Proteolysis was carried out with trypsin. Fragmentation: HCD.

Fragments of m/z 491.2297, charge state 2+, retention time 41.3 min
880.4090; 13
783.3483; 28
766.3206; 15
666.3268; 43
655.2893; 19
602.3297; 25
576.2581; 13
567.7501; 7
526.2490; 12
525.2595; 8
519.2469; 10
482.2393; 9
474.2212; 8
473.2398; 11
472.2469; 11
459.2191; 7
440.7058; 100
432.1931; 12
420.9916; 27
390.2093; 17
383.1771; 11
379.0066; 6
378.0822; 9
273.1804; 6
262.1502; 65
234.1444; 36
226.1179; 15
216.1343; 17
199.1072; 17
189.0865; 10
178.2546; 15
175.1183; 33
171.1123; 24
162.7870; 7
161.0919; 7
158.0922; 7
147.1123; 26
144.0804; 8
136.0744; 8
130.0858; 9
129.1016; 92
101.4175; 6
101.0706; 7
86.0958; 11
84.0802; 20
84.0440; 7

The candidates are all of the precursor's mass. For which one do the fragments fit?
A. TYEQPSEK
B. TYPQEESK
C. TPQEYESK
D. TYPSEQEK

Result: C, TPQEYESK.

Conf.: 0.99
Interpreted peaks:
- imm. E-18, 84.04
- imm. K-17, 84.08
- imm. Q, 101.07
- y1-18, 129.10
- y1-17, 130.09
- imm. Y, 136.07
- y1, 147.11
- a2, 171.11
- b2, 199.11
- y2-18, 216.13
- y2, 234.14
- y6-18^2, 383.18
- y7-17^2, 432.19
- y7^2, 440.71
- y4, 526.25
- y5, 655.29
- y6-17, 766.32
- y6, 783.35
- y7, 880.41